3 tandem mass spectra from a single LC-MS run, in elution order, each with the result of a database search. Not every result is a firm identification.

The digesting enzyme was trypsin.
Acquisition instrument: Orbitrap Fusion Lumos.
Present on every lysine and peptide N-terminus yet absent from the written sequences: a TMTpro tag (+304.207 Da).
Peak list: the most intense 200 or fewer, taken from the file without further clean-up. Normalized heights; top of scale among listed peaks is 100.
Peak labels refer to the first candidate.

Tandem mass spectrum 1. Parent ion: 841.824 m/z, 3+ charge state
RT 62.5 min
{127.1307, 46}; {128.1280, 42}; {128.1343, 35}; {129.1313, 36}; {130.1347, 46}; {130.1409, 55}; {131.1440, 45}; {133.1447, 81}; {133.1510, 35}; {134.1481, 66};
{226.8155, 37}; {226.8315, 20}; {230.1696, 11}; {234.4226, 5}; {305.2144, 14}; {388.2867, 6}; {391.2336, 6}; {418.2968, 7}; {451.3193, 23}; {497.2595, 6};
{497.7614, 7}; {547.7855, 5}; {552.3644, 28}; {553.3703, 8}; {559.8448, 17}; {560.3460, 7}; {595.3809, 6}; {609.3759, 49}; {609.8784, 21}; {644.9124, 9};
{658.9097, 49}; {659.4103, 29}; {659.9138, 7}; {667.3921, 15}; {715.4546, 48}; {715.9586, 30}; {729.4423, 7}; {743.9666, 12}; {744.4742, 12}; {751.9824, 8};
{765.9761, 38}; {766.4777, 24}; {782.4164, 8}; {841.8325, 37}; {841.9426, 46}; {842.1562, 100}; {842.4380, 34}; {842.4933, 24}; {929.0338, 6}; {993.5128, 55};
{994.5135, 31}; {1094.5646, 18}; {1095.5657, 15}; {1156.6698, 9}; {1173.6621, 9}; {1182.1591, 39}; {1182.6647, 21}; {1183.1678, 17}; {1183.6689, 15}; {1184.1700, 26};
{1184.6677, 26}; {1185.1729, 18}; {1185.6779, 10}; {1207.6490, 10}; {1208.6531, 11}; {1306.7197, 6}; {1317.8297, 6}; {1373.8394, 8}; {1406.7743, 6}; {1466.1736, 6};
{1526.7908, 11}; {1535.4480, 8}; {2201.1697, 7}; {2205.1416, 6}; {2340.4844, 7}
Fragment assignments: 451.3193 y1 +K, 552.3644 y2 +T, 667.3921 y3 +D, 782.4164 y4 +D, 993.5128 y6 +PN, 497.2595 y6++, 1094.5646 y7 +T, 547.7855 y7++, 1207.6490 y8 +L, 1306.7197 y9 +V, 418.2968 b1 +I, 559.8448 b5++, 609.3759 b6++ +V, 658.9097 b7++ +V, 715.4546 b8++ +L, 765.9761 b9++ +T, 929.0338 b12++ +PND, 305.2144 tag ion, 127.1307 tag reporter, 128.1280 tag reporter, 128.1343 tag reporter, 129.1313 tag reporter, 130.1347 tag reporter, 130.1409 tag reporter, 131.1440 tag reporter, 133.1447 tag reporter, 133.1510 tag reporter, 134.1481 tag reporter, 497.7614 y6++ M+1, 553.3703 y2 M+1, 560.3460 b5++ M+1, 609.8784 b6++ M+1, 659.4103 b7++ M+1, 659.9138 b7++ M+2, 715.9586 b8++ M+1, 766.4777 b9++ M+1, 994.5135 y6 M+1, 1095.5657 y7 M+1, 1208.6531 y8 M+1
Match: ID[Dehydrated]GNKVVLTPNDDTK
Reliability: strong
Chemical formula: C93[13C]21H190N22[15N]6O34 | Intensity explained: 63% | Taxon: Bdellovibrio bacteriovorus | Order not shown by the fragments: D2-K5, P10-N11

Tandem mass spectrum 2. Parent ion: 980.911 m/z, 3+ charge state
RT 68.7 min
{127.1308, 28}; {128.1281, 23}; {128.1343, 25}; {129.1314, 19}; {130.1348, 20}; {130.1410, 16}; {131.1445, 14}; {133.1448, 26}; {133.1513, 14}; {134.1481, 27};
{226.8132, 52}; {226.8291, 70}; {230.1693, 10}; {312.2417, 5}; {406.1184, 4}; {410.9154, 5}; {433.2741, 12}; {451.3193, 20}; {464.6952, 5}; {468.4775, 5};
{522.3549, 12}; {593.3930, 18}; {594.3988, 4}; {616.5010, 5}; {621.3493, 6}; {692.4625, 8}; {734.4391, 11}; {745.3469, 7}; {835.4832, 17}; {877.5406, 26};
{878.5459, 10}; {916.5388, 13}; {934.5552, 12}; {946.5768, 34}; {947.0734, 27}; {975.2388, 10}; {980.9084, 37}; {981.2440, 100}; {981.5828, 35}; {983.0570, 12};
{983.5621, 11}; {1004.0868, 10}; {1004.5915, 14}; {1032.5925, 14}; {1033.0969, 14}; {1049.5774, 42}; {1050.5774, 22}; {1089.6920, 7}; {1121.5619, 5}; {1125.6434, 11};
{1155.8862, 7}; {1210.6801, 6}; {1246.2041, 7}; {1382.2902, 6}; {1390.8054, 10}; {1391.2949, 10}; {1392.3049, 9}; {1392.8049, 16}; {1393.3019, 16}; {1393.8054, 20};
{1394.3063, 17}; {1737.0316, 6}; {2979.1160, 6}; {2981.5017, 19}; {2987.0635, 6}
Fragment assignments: 451.3193 y1 +K, 522.3549 y2 +A, 593.3930 y3 +A, 692.4625 y4 +V, 877.5406 y6 +GQ, 1089.6920 y8 +LV, 946.5768 y13++, 1004.0868 y14++ +N[Deamidated], 433.2741 b1 +Q, 621.3493 b3 +TS, 734.4391 b4 +L, 835.4832 b5 +T, 934.5552 b6 +V, 1049.5774 b7 +N[Deamidated], 983.0570 b13++, 1032.5925 b14++ +V, 1246.2041 y19-NH3++, 916.5388 b6-H2O, 975.2388 p-NH3+++, 980.9084 p+++, 127.1308 tag reporter, 128.1281 tag reporter, 128.1343 tag reporter, 129.1314 tag reporter, 130.1348 tag reporter, 130.1410 tag reporter, 131.1445 tag reporter, 133.1448 tag reporter, 133.1513 tag reporter, 134.1481 tag reporter, 594.3988 y3 M+1, 878.5459 y6 M+1, 947.0734 y13++ M+1, 981.2440 p+++ M+1, 981.5828 p+++ M+2, 983.5621 b13++ M+1, 1004.5915 y14++ M+1, 1033.0969 b14++ M+1, 1050.5774 b7 M+1
Match: QTSLTVN[Deamidated]GPSKELVGQVAAK
Reliability: very strong
Chemical formula: C111[13C]21H225N27[15N]6O40 | Intensity explained: 70% | Taxon: Bdellovibrio bacteriovorus | Order not shown by the fragments: T2-S3, G8-E12, G15-Q16

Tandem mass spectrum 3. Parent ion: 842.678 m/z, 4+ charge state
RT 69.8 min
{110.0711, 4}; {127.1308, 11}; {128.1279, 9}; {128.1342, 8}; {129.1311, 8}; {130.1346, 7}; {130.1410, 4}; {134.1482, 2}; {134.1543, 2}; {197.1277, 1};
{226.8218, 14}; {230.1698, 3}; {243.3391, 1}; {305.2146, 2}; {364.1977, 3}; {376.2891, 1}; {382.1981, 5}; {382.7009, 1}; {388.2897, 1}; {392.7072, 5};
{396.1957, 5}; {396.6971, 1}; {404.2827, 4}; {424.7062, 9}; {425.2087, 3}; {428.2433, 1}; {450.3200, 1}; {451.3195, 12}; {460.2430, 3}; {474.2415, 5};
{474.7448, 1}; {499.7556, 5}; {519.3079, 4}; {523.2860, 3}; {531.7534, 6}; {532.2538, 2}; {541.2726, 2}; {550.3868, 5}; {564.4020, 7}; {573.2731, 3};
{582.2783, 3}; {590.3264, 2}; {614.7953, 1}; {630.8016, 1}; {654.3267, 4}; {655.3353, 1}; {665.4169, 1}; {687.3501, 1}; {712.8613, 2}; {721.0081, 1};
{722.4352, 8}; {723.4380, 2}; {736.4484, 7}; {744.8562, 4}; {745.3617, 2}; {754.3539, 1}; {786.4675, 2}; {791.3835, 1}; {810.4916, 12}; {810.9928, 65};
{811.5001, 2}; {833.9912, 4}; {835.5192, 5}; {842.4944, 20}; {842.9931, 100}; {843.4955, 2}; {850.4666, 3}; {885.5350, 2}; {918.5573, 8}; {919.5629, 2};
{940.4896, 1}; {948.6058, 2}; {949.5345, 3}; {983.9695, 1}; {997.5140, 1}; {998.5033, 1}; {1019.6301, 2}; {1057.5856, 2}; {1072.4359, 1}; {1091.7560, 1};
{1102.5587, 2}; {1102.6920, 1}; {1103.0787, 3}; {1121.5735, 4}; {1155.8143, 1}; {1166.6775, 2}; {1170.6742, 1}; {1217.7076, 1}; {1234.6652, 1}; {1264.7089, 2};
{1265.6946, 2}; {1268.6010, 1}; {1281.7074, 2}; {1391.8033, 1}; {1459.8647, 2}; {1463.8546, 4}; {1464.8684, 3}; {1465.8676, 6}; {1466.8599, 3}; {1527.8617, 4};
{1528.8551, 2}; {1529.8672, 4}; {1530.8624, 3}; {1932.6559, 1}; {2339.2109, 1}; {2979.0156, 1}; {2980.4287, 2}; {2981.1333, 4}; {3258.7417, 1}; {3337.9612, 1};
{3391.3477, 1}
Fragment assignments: 451.3195 y1 +K, 550.3868 y2 +V, 665.4169 y3 +D, 722.4352 y4 +G, 918.5573 y6 +PV, 1264.7089 y10, 997.5140 y16++, 523.2860 b2 +M[Oxidation]A, 654.3267 b3 +M, 791.3835 b4 +H, 396.1957 b4++, 424.7062 b5++ +G, 474.2415 b6++ +V, 531.7534 b7++ +D, 582.2783 b8++ +T, 630.8016 b9++ +P, 687.3501 b10++ +I, 744.8562 b11++ +D, 754.3539 b18+++, 590.3264 b3-CH4SO, 998.5033 b7-CH4SO, 573.2731 b8-H2O++, 110.0711 H immonium, 305.2146 tag ion, 127.1308 tag reporter, 128.1279 tag reporter, 128.1342 tag reporter, 129.1311 tag reporter, 130.1346 tag reporter, 130.1410 tag reporter, 134.1482 tag reporter, 134.1543 tag reporter, 396.6971 b4++ M+1, 425.2087 b5++ M+1, 474.7448 b6++ M+1, 532.2538 b7++ M+1, 655.3353 b3 M+1, 723.4380 y4 M+1, 745.3617 b11++ M+1, 919.5629 y6 M+1
Match: M[Oxidation]AMHGVDTPIDYLNSHGTSTPVGDVK as its M+1 isotope
Reliability: moderate
Also possible: M[Oxidation]AMHGVDTPIDYLN[Deamidated]SHGTSTPVGDVK [very weak]